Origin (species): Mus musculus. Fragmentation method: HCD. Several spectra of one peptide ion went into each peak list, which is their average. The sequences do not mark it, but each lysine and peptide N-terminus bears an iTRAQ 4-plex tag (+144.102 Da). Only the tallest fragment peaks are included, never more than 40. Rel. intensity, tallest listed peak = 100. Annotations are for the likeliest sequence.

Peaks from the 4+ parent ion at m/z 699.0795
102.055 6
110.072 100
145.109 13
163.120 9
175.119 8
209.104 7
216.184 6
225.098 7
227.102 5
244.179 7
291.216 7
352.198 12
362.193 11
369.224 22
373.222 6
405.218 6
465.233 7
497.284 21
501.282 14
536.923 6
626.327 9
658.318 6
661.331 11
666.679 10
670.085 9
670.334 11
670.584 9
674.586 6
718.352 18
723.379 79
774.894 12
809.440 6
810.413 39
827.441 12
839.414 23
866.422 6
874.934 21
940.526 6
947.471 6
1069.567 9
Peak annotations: 175.119 is y1 +R, 369.224 is y3 +PP, 497.284 is y4 +Q, 626.327 is y5 +E, 723.379 is y6 +P, 362.193 is y6²⁺, 810.413 is y7 +S, 947.471 is y8 +H, 244.179 is b1 +V, 373.222 is b2 +E, 501.282 is b3 +Q, 352.198 is y3-NH3, 465.233 is y8-H2O²⁺, 827.441 is b7-H3PO4, 940.526 is b8-H3PO4, 1069.567 is b9-H3PO4, 661.331 is b11-H3PO4²⁺, 718.352 is b12-H3PO4²⁺, 774.894 is b13-H3PO4²⁺, 839.414 is b14-H3PO4²⁺, 874.934 is b15-H3PO4²⁺, 216.184 is a1, 674.586 is parent-H3PO4⁴⁺, 209.104 is int. AH, 225.098 is int. HS, 227.102 is int. PE, 102.055 is immonium E, 110.072 is immonium H, 145.109 is tag ion
Proposed peptides:
* VEQLS(ph)SGLEHDNLEAHSPEQPPR, uncertain
* VEQLSS(ph)GLEHDNLEAHSPEQPPR, uncertain
Too few site-determining ions to place the modification firmly.
Protein match: Pyridoxal-dependent decarboxylase domain-containing protein 1 (Pdxdc1, Q99K01); Protein positions: 732-754; Protein's organism: Mus musculus